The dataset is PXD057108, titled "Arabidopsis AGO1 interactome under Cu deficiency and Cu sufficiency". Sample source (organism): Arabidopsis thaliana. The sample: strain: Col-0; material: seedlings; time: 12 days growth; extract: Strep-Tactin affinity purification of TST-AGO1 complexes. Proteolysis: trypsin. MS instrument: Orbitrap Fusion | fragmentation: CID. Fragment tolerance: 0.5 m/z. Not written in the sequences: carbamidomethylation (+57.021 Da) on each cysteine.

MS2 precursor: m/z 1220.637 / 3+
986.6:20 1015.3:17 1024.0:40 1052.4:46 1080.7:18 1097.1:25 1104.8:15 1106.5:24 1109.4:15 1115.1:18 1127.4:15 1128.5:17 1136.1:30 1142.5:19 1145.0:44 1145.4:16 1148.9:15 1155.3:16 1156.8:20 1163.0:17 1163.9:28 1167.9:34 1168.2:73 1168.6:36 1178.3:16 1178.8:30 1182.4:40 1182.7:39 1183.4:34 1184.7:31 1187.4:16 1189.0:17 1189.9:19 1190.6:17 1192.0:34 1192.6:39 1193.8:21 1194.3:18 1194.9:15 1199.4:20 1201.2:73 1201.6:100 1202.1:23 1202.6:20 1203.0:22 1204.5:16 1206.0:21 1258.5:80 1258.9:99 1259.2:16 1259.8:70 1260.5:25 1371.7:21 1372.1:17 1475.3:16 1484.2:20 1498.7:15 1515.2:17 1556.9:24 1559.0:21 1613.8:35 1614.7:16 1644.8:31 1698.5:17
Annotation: 1258.9: y12 | 1201.2: b21^2 | 1052.4: b18^2 | 1145.0: b20^2 | 1024.0: b17^2 | 1613.8: y16 | 1556.9: y15 | 1371.7: y13 | 1080.7: b19^2 | 1698.5: b31-H2O^2 | 1614.7: y16 isotope
Likeliest peptide: EKDIVKEGQVLCYIEQLGGQIPVESDVSGEIVK at M+1
Confidence: low